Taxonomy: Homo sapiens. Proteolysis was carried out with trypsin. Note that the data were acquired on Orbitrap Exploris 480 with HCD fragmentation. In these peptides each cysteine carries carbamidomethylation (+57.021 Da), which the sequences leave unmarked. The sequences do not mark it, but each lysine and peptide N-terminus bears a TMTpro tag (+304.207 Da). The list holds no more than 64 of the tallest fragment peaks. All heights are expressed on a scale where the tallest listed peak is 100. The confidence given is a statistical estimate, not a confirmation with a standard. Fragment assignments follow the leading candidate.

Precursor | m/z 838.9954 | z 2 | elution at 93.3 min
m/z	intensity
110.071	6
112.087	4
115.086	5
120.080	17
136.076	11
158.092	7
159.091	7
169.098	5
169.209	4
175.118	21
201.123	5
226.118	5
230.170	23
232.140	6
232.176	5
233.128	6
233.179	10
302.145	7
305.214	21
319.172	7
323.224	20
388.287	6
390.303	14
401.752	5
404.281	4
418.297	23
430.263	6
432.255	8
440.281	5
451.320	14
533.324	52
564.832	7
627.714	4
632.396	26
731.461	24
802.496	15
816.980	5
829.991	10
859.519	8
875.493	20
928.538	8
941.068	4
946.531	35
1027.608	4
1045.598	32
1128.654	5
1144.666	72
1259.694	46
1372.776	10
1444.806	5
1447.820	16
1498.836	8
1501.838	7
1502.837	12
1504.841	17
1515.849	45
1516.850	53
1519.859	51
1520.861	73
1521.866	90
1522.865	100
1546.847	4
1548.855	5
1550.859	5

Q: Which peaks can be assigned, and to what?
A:
175.12  y1 +R
232.14  y2 +G
319.17  y3 +S
432.26  y4 +L
875.49  y9
946.53  y10 +A
1045.60  y11 +V
1144.67  y12 +V
1259.69  y13 +D
418.30  b1 +L
533.32  b2 +D
632.40  b3 +V
731.46  b4 +V
802.50  b5 +A
859.52  b6 +G
158.09  y1-NH3
302.15  y3-NH3
928.54  b7-H2O
1027.61  b8-H2O
1128.65  b9-H2O
390.30  a1
829.99  precursor-H2O++
112.09  imm R-NH3
305.21  cleaved tag

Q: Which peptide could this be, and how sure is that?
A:
1. LDVVAGSVTVLSGR 99%